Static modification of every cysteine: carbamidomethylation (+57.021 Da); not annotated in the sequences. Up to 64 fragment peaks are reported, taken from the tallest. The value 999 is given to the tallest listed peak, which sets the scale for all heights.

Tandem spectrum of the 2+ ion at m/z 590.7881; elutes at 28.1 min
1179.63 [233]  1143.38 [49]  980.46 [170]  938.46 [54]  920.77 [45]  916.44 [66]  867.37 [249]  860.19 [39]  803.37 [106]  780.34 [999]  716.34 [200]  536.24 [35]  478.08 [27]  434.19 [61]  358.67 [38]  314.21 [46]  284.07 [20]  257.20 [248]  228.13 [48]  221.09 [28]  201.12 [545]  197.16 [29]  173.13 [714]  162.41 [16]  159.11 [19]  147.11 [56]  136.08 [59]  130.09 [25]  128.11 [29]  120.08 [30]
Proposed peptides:
1. SILSPM[Oxidation]QTCK: fairly high, 90%
Elemental formula: C48H85N13O17S2
Matched intensity: 74%
Bonds covered: 4 of 9
From protein: Phospholipid scramblase (PLSCR, Q8IJH8)
Position in protein: 47-56
Species: Plasmodium falciparum
Neutral mass: 1179.562 Da
Order taken from the database: S1-I2, P5-C9
Fragment assignments: y1+ 147.11, y6+ 780.34, y7+ 867.37, y7++ 434.19, y8+ 980.46, b2+ 201.12, b3+ 314.21, y1-NH3+ 130.09, y6-CH4SO+ 716.34, y7-CH4SO+ 803.37, a2+ 173.13

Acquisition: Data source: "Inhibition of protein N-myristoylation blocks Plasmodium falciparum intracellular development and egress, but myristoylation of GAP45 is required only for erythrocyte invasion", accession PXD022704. Species sampled: Plasmodium falciparum 3D7. Conditions of this sample: strain: 3D7; material: schizont-stage parasites (saponin-lysed infected erythrocytes); treatment: vehicle (DMSO); time: 11 hours labelling, 34 to 45 hours post-invasion; medium: RPMI 1640 with Albumax II; extract: YnMyr-labelled proteins, neutravidin enriched. Enzymatic digestion was performed using trypsin. Spectra were acquired on Q Exactive.